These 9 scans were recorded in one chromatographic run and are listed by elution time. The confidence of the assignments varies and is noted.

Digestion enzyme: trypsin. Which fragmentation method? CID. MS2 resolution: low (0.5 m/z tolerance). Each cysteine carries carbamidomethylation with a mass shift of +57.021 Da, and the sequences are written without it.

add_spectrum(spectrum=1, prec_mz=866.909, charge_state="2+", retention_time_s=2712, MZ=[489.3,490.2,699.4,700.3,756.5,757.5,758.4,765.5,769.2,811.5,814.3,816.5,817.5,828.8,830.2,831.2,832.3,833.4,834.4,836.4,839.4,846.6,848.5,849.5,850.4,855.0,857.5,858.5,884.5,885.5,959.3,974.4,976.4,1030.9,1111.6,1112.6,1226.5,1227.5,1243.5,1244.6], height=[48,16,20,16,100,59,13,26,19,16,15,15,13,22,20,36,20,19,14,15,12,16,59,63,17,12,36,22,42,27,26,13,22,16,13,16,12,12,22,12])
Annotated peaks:
y5 489.3
y7 699.4
y8 756.5
y9 884.5
y11 1111.6
y15(2+) 765.5
b8 848.5
b9 976.4
b12 1243.5
b8-18 830.2
b9-17 959.3
b12-17 1226.5
precursor-18(2+) 857.5
y5+i 490.2
y8+i 757.5
y9+i 885.5
b12+i 1244.6
First choice: DSSGNCNLQGPIGGSIR isolated at M+1, 90%
Elemental formula: C68H114N24O27S

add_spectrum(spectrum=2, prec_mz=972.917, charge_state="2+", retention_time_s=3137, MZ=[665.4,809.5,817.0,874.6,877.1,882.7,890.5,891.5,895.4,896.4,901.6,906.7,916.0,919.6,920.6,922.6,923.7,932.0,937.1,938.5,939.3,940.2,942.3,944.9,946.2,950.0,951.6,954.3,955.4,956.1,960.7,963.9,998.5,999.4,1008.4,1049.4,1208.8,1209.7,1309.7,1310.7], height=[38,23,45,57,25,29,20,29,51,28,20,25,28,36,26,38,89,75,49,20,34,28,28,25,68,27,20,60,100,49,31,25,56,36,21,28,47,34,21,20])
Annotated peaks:
y5 665.4
y7 895.4
y8 1008.4
b9 1049.4
y7+i 896.4
First choice: GEDDEDFQITEYQAQR isolated at M+1, 60%

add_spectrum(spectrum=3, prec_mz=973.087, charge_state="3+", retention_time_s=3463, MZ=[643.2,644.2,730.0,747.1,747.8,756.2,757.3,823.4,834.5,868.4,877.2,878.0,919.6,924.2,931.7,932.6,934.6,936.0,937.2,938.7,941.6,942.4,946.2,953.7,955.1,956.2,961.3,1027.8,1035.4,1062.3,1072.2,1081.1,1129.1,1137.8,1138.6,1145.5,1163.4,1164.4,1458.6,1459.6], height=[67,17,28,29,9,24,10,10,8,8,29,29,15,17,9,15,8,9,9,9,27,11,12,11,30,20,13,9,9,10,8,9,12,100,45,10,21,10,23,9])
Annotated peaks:
y5 643.2
y6 756.2
y18(2+) 1027.8
b12 1035.4
b13 1163.4
b22(2+) 1081.1
b23(2+) 1137.8
b13-18 1145.5
b16(2+) or y12(2+) 730.0
y16(2+) or y8 941.6
y12 or b16 1458.6
y6+i 757.3
b13+i 1164.4
First choice: MEAVGSSGGSTAQPVVIEDCGQLPDDHC isolated at M+1, 90%
Elemental formula: C117H186N34O47S3

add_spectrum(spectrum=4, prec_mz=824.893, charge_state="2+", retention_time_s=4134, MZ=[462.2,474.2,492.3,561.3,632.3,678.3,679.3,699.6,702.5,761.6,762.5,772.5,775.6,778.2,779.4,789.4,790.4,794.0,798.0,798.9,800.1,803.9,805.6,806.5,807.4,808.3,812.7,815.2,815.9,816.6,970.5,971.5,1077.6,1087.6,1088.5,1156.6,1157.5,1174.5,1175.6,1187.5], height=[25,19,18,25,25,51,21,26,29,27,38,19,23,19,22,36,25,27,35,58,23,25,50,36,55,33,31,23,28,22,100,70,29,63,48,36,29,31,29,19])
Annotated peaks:
y3 462.2
y5 632.3
y9 1087.6
y10 1174.5
y13(2+) 702.5
b5 474.2
y4 or b6 561.3
precursor-18(2+) 815.2
y9+i 1088.5
y10+i 1175.6
First choice: DETGASPTAWAVWTR isolated at M+1, 75%

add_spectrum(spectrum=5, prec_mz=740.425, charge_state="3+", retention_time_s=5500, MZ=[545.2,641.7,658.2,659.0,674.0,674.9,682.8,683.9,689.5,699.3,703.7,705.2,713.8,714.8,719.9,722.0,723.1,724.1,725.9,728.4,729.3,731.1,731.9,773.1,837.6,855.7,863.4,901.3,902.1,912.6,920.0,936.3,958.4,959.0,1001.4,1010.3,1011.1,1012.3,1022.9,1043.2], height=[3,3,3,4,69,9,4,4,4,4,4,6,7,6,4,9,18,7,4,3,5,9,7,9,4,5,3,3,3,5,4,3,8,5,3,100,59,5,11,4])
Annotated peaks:
y4 545.2
y5 674.0
y6 773.1
y7 936.3
y17(2+) 1010.3
b13(2+) 723.1
b16(2+) 901.3
y5+i 674.9
First choice: AQPVLLPHLLLSYVEQLER isolated at M+1, 98%
Elemental formula: C103H168N26O28

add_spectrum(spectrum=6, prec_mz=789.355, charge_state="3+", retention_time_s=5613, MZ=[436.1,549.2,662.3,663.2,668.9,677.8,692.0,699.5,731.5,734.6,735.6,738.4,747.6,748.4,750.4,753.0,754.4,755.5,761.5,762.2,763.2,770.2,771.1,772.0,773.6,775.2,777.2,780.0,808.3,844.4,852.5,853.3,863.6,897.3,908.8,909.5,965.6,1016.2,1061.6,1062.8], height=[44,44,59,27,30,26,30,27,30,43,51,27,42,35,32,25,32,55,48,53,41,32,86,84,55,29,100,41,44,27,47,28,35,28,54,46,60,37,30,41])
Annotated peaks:
y3 436.1
y4 549.2
y5 662.3
y6 761.5
y11(2+) 677.8
y13(2+) 808.3
b7 750.4
b8 897.3
b15(2+) 852.5
b16(2+) 908.8
b17(2+) 965.6
b18(2+) 1016.2
y11-18(2+) 668.9
y5+i 663.2
First choice: GLDDSDFFNSMDPYVILTCR isolated at M+1, 90%
Elemental formula: C103H153N25O35S2

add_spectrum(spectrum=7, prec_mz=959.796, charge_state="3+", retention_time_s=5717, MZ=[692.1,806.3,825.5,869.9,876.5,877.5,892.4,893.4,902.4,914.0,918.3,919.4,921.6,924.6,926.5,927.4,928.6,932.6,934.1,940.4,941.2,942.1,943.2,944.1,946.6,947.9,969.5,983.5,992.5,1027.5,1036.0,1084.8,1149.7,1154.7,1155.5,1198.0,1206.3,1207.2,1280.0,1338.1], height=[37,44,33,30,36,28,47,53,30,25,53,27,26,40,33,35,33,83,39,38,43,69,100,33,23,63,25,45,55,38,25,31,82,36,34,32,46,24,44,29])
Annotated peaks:
y6 692.1
y7 806.3
y8 893.4
y25(3+) 926.5
b8 825.5
b17(2+) 943.2
b19(2+) 1036.0
b21(2+) 1149.7
b23(2+) 1280.0
y9 or b18(2+) 992.5
First choice: VHETGDVSILPEMSFELVSNLMEDGK isolated at M+1, 90%
Elemental formula: C124H198N30O44S2

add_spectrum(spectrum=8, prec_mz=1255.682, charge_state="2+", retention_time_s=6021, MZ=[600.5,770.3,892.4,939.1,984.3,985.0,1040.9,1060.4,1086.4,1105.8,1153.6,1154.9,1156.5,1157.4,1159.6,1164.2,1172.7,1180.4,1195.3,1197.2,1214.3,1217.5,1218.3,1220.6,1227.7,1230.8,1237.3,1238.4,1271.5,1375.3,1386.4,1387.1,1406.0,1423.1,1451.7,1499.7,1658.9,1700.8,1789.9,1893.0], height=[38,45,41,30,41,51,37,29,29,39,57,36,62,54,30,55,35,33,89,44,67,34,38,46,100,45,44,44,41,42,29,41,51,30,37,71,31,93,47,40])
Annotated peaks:
y8 770.3
y11 1156.5
y12 1271.5
y14 1499.7
b12 1238.4
b12-18 1220.6
y11+i 1157.4
First choice: VADLAQVISLDLDEEQGILGAAIR isolated at M+1, 60%

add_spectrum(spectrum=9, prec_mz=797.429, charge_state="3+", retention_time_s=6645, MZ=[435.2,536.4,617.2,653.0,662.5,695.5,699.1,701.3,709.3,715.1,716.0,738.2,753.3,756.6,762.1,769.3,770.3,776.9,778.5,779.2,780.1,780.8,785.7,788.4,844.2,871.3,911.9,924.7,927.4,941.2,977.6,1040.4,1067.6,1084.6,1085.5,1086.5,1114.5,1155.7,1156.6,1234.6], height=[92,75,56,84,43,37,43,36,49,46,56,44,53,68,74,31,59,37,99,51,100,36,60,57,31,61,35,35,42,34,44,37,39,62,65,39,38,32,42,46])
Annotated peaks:
y3 435.2
y4 536.4
y6 778.5
y12(2+) 653.0
y13(2+) 709.3
b10 1084.6
b11 1155.7
b18(2+) 927.4
b19(2+) 977.6
First choice: MTILQAISLLAPVMGAEITCQK isolated at M+2, 90%
Elemental formula: C104H182N26O31S3